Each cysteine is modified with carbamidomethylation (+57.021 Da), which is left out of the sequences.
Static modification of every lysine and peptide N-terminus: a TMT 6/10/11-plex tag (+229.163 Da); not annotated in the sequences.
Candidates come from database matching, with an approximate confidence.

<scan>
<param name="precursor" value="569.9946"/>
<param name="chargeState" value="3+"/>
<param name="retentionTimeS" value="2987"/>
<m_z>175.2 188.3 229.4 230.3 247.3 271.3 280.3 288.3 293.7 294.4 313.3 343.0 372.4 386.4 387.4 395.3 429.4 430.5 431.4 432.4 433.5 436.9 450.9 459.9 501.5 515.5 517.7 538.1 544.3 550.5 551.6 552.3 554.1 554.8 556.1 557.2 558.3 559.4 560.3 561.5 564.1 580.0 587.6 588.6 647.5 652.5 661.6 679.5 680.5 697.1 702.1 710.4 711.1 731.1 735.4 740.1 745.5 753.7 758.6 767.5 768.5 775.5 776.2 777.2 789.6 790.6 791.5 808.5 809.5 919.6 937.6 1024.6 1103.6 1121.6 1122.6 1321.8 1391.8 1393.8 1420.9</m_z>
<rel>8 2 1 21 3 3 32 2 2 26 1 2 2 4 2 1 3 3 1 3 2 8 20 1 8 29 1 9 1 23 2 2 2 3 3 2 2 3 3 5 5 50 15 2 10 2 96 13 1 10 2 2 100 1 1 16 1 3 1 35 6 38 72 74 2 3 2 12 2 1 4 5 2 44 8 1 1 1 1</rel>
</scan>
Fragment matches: 175.2 is y1 | 271.3 is y2-NH3 | 294.4 is b1++ | 386.4 is b3++ | 450.9 is b4++ | 515.5 is b5++ | 550.5 is y4 | 551.6 is y4 M+1 | 561.5 is y9++ | 564.1 is p-H2O+++ | 580.0 is b6++ | 587.6 is b1 | 588.6 is b1 M+1 | 661.6 is b7++ | 679.5 is y5 | 680.5 is y5 M+1 | 702.1 is b8-H2O++ | 711.1 is b8++ | 753.7 is b3-H2O | 767.5 is b9++ | 790.6 is y6-H2O | 791.5 is y6-H2O M+1 | 808.5 is y6 | 809.5 is y6 M+1 | 937.6 is y7 | 1024.6 is y8 | 1121.6 is y9 | 1122.6 is y9 M+1 | 1321.8 is b7
Top candidate: KPSEEEYVIR
Estimated confidence: 99%
Other possibilities: none close
Formula: C71[13C]8H128N16[15N]2O23
Calculated monoisotopic mass: 1706.9609 Da
Mass error: +0.6 ppm
Intensity explained: 59%
Protein match: Rho guanine nucleotide exchange factor 6 (ARHGEF6, Q15052)
Position in protein: 638-647
Order not fixed by the main ion series: none

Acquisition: This sample is of Homo sapiens origin. Experimental condition: run type: fraction series; strain: Jurkat; material: cells; health: T-cell acute lymphoblastic leukemia cell line; time: 4 hours; tmt channels: vehicle (DMSO) x3, ALV1 1 µM, ALV2 1 µM; fraction: 21. Proteolysis was carried out with trypsin. Measured on Orbitrap Fusion Lumos (CID). Fragment masses are of low resolution, good to about 0.5 m/z.